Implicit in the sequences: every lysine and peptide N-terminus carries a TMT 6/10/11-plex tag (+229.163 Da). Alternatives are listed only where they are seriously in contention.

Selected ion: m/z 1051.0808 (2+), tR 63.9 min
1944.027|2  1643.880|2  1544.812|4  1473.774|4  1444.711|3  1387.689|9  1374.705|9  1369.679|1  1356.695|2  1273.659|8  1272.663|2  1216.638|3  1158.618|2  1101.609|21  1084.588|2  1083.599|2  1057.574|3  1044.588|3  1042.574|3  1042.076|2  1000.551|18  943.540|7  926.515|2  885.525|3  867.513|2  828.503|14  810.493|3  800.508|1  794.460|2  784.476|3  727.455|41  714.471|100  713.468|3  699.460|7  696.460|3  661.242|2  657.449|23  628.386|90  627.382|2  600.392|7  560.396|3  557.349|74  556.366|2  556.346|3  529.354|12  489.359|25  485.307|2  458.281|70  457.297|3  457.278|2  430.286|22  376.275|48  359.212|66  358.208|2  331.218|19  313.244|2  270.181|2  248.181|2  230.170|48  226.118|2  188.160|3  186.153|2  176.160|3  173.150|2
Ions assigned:
- 376.275: y(1)
- 489.359: y(2)
- 560.396: y(3)
- 657.449: y(4)
- 714.471: y(5)
- 943.540: y(7)
- 1044.588: y(8)
- 1101.609: y(9)
- 1216.638: y(10)
- 1273.659: y(11)
- 1374.705: y(12)
- 1473.774: y(13)
- 1544.812: y(14)
- 1643.880: y(15)
- 359.212: b(1)
- 458.281: b(2)
- 557.349: b(3)
- 628.386: b(4)
- 727.455: b(5)
- 828.503: b(6)
- 885.525: b(7)
- 1000.551: b(8)
- 1057.574: b(9)
- 1158.618: b(10)
- 1272.663: b(11)
- 1387.689: b(12)
- 1444.711: b(13)
- 926.515: y(7)-NH3
- 1083.599: y(9)-H2O
- 1084.588: y(9)-NH3
- 1356.695: y(12)-H2O
- 810.493: b(6)-H2O
- 867.513: b(7)-H2O
- 1369.679: b(12)-H2O
- 331.218: a(1)
- 430.286: a(2)
- 529.354: a(3)
- 600.392: a(4)
- 699.460: a(5)
- 800.508: a(6)
- 1042.076: p-H2O^2+
- 1042.574: p-NH3^2+
- 226.118: internal GPA
- 270.181: internal VVA
- 230.170: tag ion
Rank 1: EVVAVTGDGTNDGPALK, 99%
Modified residues: only the fixed ones
Molecular formula: C85[13C]8H155N21[15N]2O31
Precursor error: +0.1 ppm
Intensity explained: 95%
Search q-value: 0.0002
Source protein: Calcium-transporting ATPase (PMCA, Q59DP9)
Location: 783-799
Taxon: Drosophila melanogaster
Precursor neutral mass: 2100.147 Da
Residues whose order the peaks leave open: none

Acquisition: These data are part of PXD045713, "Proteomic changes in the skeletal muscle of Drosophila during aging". The sample was sourced from Drosophila melanogaster. Recorded for this sample: run type: fraction series; strain: w1118; material: thorax (skeletal muscle), male; mixed conditions: age 1 week and 8 weeks; fraction: 8. enzyme=trypsin. Fragmentation was carried out by HCD, with Orbitrap Fusion as the instrument.